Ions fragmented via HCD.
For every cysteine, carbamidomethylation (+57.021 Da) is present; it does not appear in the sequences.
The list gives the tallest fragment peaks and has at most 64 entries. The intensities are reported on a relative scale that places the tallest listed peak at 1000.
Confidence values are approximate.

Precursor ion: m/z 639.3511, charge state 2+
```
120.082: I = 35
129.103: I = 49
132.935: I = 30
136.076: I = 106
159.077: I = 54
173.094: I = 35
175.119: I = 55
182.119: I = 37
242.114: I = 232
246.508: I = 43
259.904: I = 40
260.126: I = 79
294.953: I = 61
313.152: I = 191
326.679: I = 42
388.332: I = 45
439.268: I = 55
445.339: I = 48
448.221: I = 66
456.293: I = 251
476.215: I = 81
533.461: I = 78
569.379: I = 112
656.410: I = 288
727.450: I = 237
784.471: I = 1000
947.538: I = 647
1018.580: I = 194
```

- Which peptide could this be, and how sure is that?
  {"TGTAYGASIPLAR": "99%"}

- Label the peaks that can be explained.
    784.47 y8
  947.54 y9
  656.41 y6
  456.29 y4
  727.45 y7
  242.11 b3-H2O
  1018.58 y10
  313.15 b4-H2O
  569.38 y5
  136.08 Y immonium
  476.22 b5-H2O
  260.13 b3
  175.12 y1
  439.27 y4-NH3
  159.08 b2
  173.09 internal-TA

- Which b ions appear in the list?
  b2 and b3.

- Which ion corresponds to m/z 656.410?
  The signal at m/z 656.410 corresponds to y6, namely the last 6 residues (SIPLAR), charge 1+.

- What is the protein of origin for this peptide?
  Sulfite oxidase, mitochondrial (SUOX, P51687), residues 326 to 338.

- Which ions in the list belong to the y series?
  y1, y4, y5, y6, y7, y8, y9 and y10.